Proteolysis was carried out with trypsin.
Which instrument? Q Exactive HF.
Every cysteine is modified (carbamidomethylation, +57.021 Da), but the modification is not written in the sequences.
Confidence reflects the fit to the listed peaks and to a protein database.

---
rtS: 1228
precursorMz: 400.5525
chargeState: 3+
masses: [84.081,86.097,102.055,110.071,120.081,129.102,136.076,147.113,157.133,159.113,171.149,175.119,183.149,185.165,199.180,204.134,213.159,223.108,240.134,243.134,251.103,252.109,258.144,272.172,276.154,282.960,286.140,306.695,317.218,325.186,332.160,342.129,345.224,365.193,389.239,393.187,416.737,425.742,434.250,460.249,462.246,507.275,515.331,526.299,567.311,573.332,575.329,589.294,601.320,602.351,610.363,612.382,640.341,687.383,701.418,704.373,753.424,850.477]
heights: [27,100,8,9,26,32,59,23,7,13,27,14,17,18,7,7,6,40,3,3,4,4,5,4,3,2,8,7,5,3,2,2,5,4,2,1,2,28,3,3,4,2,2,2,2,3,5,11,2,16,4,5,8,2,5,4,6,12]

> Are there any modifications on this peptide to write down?
Modifications to report: none.

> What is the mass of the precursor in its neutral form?
M = (m/z − 1.00728) × 3 = 1198.636 Da.

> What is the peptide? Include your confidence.
VSYPINHIEK (99%)

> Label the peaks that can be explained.
K-NH3 immonium: 84.08
L/I immonium: 86.10
E immonium: 102.06
H immonium: 110.07
y1-H2O: 129.10
Y immonium: 136.08
y1: 147.11
a2: 159.11
internal SY-CO: 223.11
internal IE: 243.13
internal SY: 251.10
internal NH: 252.11
y2-H2O: 258.14
y2: 276.15
internal PIN: 325.19
b3-H2O: 332.16
internal INH: 365.19
y3: 389.24
y7-H2O++: 416.74
y7++: 425.74
internal PINH: 462.25
y8++: 507.28
y4: 526.30
internal PINHI: 575.33
y5: 640.34
internal PINHIE: 704.37
y6: 753.42
y7: 850.48

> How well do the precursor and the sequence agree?
Expected m/z 400.5522; deviation +0.9 ppm.

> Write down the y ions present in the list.
y1, y2, y3, y4, y5, y6, y7 and y8.